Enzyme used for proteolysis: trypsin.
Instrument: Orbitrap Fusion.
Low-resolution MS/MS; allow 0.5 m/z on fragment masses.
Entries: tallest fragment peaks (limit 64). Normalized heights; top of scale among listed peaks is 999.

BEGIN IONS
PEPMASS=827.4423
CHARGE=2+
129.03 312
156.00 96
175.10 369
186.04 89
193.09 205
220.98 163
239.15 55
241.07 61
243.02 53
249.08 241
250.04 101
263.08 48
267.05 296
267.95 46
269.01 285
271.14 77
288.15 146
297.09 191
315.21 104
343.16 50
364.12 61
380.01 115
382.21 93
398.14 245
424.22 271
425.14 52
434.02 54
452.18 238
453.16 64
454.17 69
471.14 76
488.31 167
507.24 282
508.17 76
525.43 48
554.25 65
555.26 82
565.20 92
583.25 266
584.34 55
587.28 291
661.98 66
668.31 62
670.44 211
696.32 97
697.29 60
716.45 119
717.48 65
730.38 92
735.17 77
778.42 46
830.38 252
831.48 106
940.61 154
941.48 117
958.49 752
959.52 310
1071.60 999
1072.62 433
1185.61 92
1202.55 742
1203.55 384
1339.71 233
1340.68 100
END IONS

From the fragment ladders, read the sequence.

Taking the precursor at m/z 827.4423 with its charge of 2+, we get a neutral mass of 1652.870 Da.

The y series is read from the C-terminus and starts from water plus a proton (19.018):
y1 175.10: +156.08 = R
y2 288.15: +113.05 = L/I
y4 488.31: +200.16 = a gap that fits A + E, or L/I + S, or T + V (order open)
y5 587.28: +98.97 = V
y6 716.45: +129.17 = E
y7 830.38: +113.93 = N
y8 958.49: +128.11 = K/Q
y9 1071.60: +113.11 = L/I
y10 1202.55: +130.95 = M
y11 1339.71: +137.16 = H
How far from the last y ion to MH+? 314.17 = a gap that fits K/Q + W (order open)

b series, read from the N-terminus, starting from a proton (1.007):
b2 186.04: +185.03 = a gap that fits A + N, or G + K/Q (order open)
b3 315.21: +129.17 = E
b4 452.18: +136.97 = H
b5 583.25: +131.07 = M
b6 696.32: +113.07 = L/I

Sequence with mass gaps: (185.03 Da)EHML(K/Q)NEV(200.16 Da)LR. L = Leu or Ile.

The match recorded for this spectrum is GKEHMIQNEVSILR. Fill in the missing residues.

185.03 Da is GK, whose residues add up to 185.116.
200.16 Da is SI, whose residues add up to 200.116.
Whole peptide: calculated 1652.867 Da, measured 1652.870.

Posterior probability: 99%
Interpreted peaks:
y1	175.10
b2	186.04
y2-NH3	271.14
y2	288.15
b3-H2O	297.09
b3	315.21
a4	424.22
b4	452.18
b4 13C	453.16
y4	488.31
a5	555.26
b5-H2O	565.20
b5	583.25
b5 13C	584.34
y5	587.28
a6	668.31
y11^2	670.44
b6	696.32
y6	716.45
y6 13C	717.48
y7	830.38
y7 13C	831.48
y8	958.49
y8 13C	959.52
y9	1071.60
y9 13C	1072.62
y10-NH3	1185.61
y10	1202.55
y10 13C	1203.55
y11	1339.71
y11 13C	1340.68